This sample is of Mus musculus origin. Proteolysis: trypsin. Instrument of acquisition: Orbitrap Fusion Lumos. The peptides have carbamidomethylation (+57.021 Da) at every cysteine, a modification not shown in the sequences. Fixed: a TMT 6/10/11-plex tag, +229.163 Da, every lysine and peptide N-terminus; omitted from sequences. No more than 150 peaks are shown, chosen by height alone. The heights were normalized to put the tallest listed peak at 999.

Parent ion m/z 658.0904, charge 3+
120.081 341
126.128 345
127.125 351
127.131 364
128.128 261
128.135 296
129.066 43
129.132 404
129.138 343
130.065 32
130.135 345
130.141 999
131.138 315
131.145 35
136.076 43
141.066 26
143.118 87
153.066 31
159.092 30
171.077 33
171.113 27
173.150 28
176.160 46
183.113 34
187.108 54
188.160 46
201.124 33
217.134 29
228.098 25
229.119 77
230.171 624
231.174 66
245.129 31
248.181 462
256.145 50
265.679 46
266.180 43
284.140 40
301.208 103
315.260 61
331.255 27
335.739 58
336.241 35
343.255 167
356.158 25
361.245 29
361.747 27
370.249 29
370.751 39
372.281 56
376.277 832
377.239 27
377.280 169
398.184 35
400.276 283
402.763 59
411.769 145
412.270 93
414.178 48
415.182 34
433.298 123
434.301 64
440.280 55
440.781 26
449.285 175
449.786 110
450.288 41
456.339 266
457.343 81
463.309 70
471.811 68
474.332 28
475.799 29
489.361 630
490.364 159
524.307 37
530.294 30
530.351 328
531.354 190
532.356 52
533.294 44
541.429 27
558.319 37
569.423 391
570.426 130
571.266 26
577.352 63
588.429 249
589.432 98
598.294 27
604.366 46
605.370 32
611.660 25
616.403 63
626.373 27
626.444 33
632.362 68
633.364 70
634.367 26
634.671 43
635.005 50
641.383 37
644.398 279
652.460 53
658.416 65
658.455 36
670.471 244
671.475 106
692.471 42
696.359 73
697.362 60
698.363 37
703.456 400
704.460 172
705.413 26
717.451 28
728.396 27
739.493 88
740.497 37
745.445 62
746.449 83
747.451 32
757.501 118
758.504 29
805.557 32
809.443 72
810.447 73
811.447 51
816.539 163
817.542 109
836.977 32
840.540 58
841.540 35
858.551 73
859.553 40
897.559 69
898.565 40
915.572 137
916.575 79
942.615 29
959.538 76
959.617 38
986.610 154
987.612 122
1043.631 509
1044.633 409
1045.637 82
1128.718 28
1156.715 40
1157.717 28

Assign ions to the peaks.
{"376.277": "y1+ +K", "489.361": "y2+ +I", "588.429": "y3+ +V", "703.456": "y4+ +D", "816.539": "y5+ +I", "343.255": "b1+ +L", "456.339": "b2+ +L", "569.423": "b3+ +L", "670.471": "b4+ +T", "757.501": "b5+ +S", "858.551": "b6+ +T", "915.572": "b7+ +G", "986.610": "b8+ +A", "1043.631": "b9+ +G", "1156.715": "b10+ +I", "652.460": "b4-H2O+", "739.493": "b5-H2O+", "840.540": "b6-H2O+", "897.559": "b7-H2O+", "315.260": "a1+", "541.429": "a3+", "1128.718": "a10+", "129.066": "internal-GA", "143.118": "internal-GI-CO", "171.113": "internal-GI", "201.124": "internal-ID-CO", "229.119": "internal-ID", "230.171": "whole tag", "126.128": "tag reporter", "127.125": "tag reporter", "127.131": "tag reporter", "128.128": "tag reporter", "128.135": "tag reporter", "129.132": "tag reporter", "129.138": "tag reporter", "130.135": "tag reporter", "130.141": "tag reporter", "131.138": "tag reporter", "131.145": "tag reporter", "231.174": "whole tag M+1", "377.280": "y1+ M+1", "457.343": "b2+ M+1", "490.364": "y2+ M+1", "570.426": "b3+ M+1", "589.432": "y3+ M+1", "671.475": "b4+ M+1", "704.460": "y4+ M+1", "740.497": "b5-H2O+ M+1", "758.504": "b5+ M+1", "817.542": "y5+ M+1", "841.540": "b6-H2O+ M+1", "859.553": "b6+ M+1", "898.565": "b7-H2O+ M+1", "916.575": "b7+ M+1", "987.612": "b8+ M+1", "1044.633": "b9+ M+1", "1045.637": "b9+ M+2", "1157.717": "b10+ M+1"}

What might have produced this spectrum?
LLLTSTGAGIIDVIK (very strong)

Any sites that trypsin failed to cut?
None.